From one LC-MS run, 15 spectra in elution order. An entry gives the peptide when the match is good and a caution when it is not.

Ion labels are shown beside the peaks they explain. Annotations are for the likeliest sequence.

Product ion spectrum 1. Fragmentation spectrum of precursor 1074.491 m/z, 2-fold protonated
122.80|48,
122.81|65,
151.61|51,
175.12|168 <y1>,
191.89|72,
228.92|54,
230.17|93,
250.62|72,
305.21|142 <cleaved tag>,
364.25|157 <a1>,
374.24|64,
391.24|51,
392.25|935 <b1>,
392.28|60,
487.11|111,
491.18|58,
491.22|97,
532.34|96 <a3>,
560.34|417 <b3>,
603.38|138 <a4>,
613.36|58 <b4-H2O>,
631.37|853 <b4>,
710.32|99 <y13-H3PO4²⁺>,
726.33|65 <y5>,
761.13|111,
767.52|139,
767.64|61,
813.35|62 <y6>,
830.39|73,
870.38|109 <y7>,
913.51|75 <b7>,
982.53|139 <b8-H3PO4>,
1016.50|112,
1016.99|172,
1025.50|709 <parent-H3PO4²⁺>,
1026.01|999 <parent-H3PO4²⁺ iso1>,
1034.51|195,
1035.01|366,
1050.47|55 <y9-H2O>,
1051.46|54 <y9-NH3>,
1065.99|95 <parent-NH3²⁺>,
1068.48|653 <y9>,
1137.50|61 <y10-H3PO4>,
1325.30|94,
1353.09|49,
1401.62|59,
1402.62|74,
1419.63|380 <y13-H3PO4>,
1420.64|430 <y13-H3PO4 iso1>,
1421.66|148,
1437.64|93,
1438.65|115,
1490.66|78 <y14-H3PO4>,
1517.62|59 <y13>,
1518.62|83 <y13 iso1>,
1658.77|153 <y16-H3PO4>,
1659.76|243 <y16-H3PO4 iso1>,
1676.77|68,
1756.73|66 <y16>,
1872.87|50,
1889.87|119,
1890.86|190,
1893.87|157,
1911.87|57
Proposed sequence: [TMTpro]-SPAAPGQS[Phospho]PTGSVC[Carbamidomethyl]YER (very high, 99%)

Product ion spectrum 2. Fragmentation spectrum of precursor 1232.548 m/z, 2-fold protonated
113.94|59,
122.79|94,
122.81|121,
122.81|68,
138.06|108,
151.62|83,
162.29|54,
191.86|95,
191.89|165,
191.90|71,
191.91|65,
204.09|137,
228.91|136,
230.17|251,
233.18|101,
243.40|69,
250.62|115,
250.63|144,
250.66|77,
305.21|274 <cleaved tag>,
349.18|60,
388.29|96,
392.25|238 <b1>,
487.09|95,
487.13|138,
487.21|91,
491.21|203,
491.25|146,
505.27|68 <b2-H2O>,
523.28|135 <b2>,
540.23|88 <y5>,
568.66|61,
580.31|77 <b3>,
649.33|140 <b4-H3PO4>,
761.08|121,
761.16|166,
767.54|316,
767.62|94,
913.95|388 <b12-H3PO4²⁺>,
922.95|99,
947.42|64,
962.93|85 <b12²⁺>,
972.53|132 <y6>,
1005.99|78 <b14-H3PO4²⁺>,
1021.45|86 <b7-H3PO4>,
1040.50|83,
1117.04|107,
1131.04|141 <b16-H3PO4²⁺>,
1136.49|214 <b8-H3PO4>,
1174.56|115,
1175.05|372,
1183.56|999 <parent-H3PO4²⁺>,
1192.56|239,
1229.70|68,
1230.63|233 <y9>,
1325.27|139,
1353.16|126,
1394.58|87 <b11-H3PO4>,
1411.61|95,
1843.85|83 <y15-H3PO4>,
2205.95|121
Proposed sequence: [TMTpro]-SMGS[Phospho]QEDDSGNK[TMTpro]PSSYS (very high, 99%)

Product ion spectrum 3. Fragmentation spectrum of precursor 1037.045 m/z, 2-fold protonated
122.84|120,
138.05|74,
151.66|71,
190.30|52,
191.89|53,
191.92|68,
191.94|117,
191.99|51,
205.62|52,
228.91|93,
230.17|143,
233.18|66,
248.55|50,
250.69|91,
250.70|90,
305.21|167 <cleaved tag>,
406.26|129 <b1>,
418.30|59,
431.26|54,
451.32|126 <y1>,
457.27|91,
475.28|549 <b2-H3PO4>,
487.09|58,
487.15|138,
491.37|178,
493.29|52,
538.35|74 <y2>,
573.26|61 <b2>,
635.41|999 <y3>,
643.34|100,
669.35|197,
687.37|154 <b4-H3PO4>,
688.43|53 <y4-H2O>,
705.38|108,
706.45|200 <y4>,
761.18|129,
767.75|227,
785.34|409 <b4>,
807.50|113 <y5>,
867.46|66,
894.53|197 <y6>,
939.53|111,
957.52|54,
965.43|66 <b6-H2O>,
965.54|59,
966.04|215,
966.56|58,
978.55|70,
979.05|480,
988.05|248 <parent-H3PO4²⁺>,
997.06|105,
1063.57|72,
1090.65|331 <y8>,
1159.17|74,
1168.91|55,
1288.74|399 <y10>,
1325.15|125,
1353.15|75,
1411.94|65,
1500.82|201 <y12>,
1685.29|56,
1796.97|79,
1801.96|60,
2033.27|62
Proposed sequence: [TMTpro]-TS[Phospho]PDPTPVSTAPSK[TMTpro] (very high, 99%)

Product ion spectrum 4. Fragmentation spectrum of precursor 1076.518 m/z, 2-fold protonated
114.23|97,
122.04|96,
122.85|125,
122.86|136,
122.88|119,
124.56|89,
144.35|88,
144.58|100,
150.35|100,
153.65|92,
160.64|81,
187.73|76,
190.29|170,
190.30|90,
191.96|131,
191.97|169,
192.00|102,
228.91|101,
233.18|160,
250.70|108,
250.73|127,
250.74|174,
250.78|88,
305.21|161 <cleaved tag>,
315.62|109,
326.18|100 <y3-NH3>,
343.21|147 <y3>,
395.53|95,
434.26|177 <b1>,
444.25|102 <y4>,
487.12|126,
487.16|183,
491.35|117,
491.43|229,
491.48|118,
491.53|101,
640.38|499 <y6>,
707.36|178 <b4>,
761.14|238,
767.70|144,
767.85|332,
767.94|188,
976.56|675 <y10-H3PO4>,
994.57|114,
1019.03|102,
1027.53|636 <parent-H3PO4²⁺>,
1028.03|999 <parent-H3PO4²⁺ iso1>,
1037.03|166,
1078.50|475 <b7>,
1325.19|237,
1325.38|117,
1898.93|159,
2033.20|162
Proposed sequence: [TMTpro]-EGTDQQDPIGS[Phospho]PVTPAR (high, 90%)

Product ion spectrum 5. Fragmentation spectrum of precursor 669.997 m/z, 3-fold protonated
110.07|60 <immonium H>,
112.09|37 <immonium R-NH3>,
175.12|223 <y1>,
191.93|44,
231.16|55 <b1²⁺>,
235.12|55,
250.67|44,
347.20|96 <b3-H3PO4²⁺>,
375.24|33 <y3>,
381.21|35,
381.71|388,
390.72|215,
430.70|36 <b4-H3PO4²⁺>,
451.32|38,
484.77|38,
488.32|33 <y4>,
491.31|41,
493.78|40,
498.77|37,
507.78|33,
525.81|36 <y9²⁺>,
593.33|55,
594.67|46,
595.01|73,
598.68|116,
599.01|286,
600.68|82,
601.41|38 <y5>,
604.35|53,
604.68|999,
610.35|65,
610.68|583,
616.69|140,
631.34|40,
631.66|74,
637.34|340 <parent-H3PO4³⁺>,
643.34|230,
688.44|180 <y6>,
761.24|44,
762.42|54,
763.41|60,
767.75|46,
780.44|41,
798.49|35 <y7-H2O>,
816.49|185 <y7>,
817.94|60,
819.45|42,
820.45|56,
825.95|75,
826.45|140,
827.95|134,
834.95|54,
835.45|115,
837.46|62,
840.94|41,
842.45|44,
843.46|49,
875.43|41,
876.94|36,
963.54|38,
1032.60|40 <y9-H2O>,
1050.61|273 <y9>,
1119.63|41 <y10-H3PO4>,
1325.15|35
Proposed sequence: [TMTpro]-RYS[Phospho]S[Phospho]PHQSLLSIR (high, 90%); else [TMTpro]-RY[Phospho]SS[Phospho]PHQSLLSIR (very low, 5%)

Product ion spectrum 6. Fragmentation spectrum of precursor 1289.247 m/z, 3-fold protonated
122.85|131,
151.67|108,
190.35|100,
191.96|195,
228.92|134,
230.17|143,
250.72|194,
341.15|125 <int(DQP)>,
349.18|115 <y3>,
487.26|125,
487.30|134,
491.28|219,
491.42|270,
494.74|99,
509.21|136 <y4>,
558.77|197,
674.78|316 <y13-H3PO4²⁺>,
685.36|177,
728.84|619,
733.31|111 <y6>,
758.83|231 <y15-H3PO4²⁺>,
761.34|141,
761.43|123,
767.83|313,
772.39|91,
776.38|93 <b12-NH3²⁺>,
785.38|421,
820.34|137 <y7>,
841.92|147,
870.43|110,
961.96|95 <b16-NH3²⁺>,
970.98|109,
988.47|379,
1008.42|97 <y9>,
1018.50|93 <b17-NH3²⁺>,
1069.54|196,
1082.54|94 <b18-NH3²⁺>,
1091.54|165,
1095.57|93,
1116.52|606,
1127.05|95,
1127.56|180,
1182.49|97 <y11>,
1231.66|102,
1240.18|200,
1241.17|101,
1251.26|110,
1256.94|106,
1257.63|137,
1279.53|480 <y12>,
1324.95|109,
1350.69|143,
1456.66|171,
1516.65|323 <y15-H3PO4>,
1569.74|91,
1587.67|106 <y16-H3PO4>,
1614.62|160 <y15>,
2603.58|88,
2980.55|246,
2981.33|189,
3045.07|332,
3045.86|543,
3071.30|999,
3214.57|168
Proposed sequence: [TMTpro]-ANGHSTDQPQDLLGNSLQAPAS[Phospho]PSSSTSSHC[Carbamidomethyl]SSR (high, 85%)

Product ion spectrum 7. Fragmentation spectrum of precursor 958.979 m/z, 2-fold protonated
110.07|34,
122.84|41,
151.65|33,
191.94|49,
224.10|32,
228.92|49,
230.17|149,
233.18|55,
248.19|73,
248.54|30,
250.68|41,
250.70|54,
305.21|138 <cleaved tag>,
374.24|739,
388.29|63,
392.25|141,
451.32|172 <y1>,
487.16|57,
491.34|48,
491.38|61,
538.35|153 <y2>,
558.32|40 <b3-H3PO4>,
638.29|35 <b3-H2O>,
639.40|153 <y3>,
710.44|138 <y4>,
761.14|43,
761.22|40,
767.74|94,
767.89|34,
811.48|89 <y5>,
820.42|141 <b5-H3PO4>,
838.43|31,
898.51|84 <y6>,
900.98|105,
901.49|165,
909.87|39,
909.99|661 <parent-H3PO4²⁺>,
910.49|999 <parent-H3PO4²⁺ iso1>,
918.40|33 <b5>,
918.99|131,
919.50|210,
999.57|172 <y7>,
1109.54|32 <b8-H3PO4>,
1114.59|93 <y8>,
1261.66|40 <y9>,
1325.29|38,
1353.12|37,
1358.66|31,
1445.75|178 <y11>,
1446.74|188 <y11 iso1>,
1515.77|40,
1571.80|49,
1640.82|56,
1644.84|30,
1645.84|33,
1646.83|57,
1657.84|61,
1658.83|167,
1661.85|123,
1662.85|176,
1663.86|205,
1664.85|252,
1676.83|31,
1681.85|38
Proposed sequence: [TMTpro]-S[Phospho]PSFDTSTATSK[TMTpro] (high, 95%)

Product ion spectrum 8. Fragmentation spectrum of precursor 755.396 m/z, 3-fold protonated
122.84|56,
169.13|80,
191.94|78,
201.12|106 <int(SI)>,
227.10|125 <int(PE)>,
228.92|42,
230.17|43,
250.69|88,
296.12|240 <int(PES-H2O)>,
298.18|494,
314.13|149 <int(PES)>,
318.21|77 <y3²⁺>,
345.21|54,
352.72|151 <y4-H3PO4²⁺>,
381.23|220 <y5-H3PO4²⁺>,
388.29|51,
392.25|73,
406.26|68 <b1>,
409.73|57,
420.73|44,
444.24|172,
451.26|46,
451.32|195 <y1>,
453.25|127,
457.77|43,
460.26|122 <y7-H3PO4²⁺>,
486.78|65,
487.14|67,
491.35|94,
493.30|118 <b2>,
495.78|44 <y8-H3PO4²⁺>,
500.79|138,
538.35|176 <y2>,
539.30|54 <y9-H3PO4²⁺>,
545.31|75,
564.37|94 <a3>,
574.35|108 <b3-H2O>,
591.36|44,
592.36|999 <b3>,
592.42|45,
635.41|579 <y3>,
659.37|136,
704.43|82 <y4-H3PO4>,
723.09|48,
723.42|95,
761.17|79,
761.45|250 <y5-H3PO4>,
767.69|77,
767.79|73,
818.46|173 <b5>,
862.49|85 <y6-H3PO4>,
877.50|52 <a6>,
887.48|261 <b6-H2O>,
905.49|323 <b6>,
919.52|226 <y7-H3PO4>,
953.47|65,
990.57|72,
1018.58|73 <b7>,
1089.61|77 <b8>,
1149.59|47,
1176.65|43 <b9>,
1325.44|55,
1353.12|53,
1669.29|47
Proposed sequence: [TMTpro]-TSVPESIASAGTGS[Phospho]PSK[TMTpro] (very high, 99%)

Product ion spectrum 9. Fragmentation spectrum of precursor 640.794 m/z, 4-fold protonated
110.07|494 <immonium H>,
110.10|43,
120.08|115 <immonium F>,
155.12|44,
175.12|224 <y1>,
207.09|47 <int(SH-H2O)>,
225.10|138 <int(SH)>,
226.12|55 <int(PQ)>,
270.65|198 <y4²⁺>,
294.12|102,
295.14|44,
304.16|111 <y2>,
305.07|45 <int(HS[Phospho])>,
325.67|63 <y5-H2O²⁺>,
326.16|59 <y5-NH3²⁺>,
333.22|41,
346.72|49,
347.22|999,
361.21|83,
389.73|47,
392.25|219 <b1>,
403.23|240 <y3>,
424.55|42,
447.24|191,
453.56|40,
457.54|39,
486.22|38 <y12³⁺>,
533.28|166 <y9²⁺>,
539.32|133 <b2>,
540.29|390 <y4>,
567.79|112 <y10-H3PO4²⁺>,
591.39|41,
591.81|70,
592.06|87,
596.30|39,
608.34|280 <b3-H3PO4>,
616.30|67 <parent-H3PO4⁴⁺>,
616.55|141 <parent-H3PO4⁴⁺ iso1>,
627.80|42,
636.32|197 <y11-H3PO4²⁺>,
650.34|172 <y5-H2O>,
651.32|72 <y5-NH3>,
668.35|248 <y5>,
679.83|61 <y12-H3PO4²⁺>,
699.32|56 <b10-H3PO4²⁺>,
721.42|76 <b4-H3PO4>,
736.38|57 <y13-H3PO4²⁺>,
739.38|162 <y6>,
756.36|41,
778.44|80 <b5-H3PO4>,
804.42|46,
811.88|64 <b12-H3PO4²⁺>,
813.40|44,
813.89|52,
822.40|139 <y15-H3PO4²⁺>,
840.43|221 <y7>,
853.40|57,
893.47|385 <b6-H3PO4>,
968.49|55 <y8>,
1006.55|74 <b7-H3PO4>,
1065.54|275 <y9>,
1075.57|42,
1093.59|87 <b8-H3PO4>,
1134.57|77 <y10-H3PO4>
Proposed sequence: [TMTpro]-SFS[Phospho]LGDLSHS[Phospho]PQTAQHVER (very high, 99%)

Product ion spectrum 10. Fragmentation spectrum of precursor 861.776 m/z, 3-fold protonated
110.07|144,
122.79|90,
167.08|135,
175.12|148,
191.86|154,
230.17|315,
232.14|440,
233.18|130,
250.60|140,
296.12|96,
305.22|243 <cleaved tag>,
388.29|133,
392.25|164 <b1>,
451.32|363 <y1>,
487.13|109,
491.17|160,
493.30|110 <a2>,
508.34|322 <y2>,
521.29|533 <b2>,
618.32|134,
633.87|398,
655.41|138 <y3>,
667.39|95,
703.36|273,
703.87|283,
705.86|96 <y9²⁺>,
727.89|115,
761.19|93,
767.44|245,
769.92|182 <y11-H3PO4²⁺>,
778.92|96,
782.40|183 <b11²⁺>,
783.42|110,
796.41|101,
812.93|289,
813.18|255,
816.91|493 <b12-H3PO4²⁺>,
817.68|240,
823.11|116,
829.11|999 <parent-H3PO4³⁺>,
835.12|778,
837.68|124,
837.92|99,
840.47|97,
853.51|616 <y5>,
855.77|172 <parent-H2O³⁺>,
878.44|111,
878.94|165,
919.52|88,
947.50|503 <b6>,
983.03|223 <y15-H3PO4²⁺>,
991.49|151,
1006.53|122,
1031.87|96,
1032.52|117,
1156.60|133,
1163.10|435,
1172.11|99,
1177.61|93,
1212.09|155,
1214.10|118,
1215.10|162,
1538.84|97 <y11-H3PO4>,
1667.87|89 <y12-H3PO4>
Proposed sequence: [TMTpro]-SEPSLEPESFRS[Phospho]PTFGK[TMTpro] (very high, 98%)

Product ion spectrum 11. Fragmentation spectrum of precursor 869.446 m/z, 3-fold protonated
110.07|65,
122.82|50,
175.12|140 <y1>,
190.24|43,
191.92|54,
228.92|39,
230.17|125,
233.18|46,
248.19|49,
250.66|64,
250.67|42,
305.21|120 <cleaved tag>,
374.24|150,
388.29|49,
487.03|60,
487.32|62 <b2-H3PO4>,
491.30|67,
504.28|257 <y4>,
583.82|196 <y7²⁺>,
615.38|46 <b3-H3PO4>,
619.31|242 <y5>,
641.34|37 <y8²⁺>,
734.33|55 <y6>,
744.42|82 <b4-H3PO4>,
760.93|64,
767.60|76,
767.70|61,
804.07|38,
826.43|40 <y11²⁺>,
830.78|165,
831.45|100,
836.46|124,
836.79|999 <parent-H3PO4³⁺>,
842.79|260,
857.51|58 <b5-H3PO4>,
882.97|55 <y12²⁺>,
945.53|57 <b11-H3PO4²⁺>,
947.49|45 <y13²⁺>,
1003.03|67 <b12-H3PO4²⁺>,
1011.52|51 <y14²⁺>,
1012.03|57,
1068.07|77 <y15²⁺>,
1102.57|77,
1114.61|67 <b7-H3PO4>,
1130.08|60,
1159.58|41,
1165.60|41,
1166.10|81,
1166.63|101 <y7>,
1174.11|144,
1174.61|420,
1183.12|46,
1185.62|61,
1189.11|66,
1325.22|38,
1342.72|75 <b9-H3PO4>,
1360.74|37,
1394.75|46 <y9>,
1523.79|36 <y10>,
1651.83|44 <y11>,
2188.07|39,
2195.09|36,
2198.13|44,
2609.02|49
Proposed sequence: [TMTpro]-S[Phospho]IQEIQELDK[TMTpro]DDESLR (very high, 99%)

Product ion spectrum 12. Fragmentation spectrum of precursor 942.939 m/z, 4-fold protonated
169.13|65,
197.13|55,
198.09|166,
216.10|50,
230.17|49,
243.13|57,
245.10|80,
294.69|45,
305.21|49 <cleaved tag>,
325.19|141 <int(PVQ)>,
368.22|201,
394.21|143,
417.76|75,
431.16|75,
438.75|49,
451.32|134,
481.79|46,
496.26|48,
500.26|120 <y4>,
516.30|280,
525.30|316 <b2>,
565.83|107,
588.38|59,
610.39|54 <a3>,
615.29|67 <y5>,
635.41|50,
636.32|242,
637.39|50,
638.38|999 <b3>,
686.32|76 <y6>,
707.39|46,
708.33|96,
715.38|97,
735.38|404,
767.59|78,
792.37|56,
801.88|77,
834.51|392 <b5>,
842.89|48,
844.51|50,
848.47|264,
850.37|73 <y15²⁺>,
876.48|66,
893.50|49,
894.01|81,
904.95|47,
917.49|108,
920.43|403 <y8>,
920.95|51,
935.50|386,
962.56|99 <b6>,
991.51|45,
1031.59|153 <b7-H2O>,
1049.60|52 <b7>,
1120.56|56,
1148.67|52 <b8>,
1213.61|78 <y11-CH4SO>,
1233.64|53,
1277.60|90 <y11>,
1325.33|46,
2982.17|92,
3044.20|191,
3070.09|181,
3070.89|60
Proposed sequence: [TMTpro]-GYLPVQSVLESDC[Carbamidomethyl]SETPASS[Phospho]PM[Oxidation]LPHADTHSR (low, 55%); else [TMTpro]-GYLPVQSVLESDC[Carbamidomethyl]SETPAS[Phospho]SPM[Oxidation]LPHADTHSR (very low, 15%); else [TMTpro]-GYLPVQSVLESDC[Carbamidomethyl]SET[Phospho]PASSPM[Oxidation]LPHADTHSR (very low, 5%)

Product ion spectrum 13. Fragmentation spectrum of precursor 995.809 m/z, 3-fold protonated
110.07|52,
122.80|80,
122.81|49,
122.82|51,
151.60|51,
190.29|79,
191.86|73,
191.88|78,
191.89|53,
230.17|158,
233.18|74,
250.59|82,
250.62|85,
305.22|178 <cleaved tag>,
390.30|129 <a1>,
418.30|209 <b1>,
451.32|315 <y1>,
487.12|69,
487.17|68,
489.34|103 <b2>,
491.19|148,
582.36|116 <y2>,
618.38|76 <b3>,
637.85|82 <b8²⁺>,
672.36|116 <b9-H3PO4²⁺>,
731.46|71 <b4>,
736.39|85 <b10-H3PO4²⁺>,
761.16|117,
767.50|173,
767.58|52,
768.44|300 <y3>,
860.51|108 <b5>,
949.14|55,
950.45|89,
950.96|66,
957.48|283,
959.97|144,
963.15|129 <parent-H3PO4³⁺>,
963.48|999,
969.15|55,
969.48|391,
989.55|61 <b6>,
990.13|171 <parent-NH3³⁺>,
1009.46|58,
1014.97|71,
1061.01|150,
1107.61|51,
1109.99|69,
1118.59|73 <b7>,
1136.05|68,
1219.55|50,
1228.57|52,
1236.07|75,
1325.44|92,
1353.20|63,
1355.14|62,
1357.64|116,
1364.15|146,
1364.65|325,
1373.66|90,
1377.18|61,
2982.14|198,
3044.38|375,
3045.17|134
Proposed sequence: [TMTpro]-IAELEEERS[Phospho]QGSTSNSDWMK[TMTpro] (high, 95%)

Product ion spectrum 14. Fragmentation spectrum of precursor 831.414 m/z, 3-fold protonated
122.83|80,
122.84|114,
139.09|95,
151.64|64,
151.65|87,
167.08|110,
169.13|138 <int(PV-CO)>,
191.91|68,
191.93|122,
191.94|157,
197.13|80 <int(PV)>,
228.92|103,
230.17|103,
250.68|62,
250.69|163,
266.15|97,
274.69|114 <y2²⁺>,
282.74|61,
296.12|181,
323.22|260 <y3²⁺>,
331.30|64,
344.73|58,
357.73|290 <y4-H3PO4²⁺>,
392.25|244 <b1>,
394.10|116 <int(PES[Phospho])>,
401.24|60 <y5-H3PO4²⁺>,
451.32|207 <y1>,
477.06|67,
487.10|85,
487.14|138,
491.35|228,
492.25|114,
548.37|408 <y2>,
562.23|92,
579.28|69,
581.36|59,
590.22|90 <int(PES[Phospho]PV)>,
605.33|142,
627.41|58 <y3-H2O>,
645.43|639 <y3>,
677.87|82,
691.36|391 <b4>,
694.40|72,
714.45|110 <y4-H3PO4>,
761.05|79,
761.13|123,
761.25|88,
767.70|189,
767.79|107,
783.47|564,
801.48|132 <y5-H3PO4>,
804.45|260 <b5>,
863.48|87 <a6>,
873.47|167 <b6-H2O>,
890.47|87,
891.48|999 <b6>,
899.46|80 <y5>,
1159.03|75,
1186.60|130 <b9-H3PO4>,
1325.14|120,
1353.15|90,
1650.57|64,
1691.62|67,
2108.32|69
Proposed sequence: [TMTpro]-SPSDLSPES[Phospho]PVLSS[Phospho]PPK[TMTpro] (very high, 98%)

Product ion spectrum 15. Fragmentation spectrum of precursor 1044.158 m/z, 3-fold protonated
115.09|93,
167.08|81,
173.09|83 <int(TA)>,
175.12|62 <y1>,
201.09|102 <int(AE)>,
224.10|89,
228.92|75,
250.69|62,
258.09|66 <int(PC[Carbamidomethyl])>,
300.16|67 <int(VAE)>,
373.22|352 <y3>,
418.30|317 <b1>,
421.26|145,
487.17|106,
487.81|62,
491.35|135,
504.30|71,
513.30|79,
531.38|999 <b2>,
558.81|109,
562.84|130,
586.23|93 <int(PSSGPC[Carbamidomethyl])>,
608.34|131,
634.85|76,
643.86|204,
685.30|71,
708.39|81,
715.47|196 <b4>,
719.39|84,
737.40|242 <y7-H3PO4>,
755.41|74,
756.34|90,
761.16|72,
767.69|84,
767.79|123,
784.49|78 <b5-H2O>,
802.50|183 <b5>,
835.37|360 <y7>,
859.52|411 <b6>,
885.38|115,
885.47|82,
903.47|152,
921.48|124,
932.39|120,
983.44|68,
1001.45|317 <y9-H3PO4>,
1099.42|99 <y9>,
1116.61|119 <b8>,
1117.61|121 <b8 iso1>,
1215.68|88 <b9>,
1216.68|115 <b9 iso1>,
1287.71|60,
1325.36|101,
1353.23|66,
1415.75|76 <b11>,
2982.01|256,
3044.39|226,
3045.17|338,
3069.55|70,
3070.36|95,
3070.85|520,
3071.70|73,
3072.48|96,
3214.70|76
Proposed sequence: [TMTpro]-LLPSSGPC[Carbamidomethyl]VAEVSTAEEPS[Phospho]PPST[Phospho]PTR (moderate, 70%); else [TMTpro]-LLPSSGPC[Carbamidomethyl]VAEVSTAEEPS[Phospho]PPS[Phospho]TPTR (very low, 20%)

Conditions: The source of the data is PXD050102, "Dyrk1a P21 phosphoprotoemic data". The sample comes from Mus musculus. Sample conditions: material: whole brain; time: postnatal day 21; extract: phosphopeptide immunoaffinity enrichment. Peptides were generated by digestion with trypsin. Instrument: Orbitrap Fusion; fragmentation: HCD.